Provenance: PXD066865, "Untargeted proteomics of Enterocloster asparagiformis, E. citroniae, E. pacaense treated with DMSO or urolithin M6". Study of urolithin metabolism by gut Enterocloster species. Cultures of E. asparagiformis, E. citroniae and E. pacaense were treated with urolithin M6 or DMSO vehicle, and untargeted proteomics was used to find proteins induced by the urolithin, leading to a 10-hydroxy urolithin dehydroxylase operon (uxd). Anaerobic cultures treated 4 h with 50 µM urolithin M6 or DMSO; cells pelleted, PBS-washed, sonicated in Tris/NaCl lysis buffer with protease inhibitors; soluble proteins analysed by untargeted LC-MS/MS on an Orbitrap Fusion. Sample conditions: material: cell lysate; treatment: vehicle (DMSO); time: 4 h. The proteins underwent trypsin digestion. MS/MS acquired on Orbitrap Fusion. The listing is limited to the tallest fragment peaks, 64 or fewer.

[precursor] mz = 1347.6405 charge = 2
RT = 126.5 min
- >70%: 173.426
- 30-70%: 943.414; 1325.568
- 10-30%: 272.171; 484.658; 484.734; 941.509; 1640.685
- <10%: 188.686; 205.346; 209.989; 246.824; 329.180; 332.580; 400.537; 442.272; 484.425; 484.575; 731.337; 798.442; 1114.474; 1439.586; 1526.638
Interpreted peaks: y(2)+ +PR = 272.171, y(6)+ = 731.337, y(8)+ +PD = 943.414, y(10)+ +GN = 1114.474, y(12)+ +PN = 1325.568, y(13)+ +N = 1439.586, y(14)+ +S = 1526.638, y(15)+ +N = 1640.685, b(4)+ = 329.180, b(5)+ +L = 442.272, b(9)+ = 941.509
Putative peptide: GTGLLWIEAINSNPNGNPDQDSEPR
Reliability: fairly high, 90%
Other contenders: nothing close
Formula: C114H176N34O42
Monoisotopic mass: 2693.2681 Da
Mass error: -0.6 ppm
Explained intensity: 46%
Bond coverage: 11 of 24
Order not shown by the fragments: G1-L4, W6-A9, P14-N15, G16-N17, P18-D19, Q20-E23, P24-R25